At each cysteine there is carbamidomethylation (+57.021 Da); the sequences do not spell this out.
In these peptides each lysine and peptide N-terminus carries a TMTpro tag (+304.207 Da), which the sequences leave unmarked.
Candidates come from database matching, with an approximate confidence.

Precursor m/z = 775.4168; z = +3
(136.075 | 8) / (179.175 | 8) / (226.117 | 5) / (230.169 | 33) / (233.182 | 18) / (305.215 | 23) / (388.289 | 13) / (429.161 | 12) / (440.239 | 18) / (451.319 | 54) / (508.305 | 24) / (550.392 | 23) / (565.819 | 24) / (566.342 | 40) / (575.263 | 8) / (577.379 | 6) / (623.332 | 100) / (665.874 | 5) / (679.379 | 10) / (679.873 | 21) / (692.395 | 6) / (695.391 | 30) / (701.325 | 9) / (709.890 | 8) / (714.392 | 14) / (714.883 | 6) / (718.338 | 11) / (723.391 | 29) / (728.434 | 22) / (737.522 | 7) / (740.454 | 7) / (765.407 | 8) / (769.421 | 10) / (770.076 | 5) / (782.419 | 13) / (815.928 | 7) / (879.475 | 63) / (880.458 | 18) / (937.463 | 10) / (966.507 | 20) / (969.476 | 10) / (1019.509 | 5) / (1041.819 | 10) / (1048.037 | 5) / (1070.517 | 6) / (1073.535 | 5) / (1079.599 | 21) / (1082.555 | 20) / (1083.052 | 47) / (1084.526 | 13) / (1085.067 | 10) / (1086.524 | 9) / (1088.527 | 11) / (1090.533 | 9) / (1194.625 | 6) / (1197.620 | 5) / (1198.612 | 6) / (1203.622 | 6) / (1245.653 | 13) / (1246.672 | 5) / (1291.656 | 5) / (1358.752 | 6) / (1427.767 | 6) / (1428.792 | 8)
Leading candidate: KYDDDISPSEDK
Certainty: 99%
Formula: C83[13C]21H165N17[15N]6O35
Monoisotopic mass: 2323.2365 Da
Precursor mass error: -3.4 ppm
Explained intensity: 59%
Bonds covered: 10 of 11
Neutral mass: 2323.229 Da
What each peak is:
- 623.332: b5(2+)
- 879.475: y5
- 451.319: y1
- 566.342: y2
- 695.391: y3
- 723.391: b7(2+)
- 508.305: b3(2+)
- 565.819: b4(2+)
- 305.215: cleaved tag
- 1079.599: y7
- 679.873: b6(2+)
- 966.507: y6
- 440.239: y5(2+)
- 714.392: b7-18(2+)
- 782.419: y4
- 1245.653: b5
- 429.161: internal PSED
- 769.421: precursor-18(3+)
- 937.463: b11(2+)
- 136.075: Imm-Y
- 765.407: y4-17
- 737.522: b1
- 1427.767: b7-18
- 1194.625: y8
- 714.883: b7-17(2+)
- 1358.752: b6
- 1291.656: y9-18

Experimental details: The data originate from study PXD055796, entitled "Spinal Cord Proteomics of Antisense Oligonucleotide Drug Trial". The sample comes from Homo sapiens. Experimental condition: run type: fraction series; material: spinal cord tissue; extract: high-pH reversed-phase peptide fraction; fraction: 62. Protease: trypsin. Run on Orbitrap Astral, fragmented with HCD.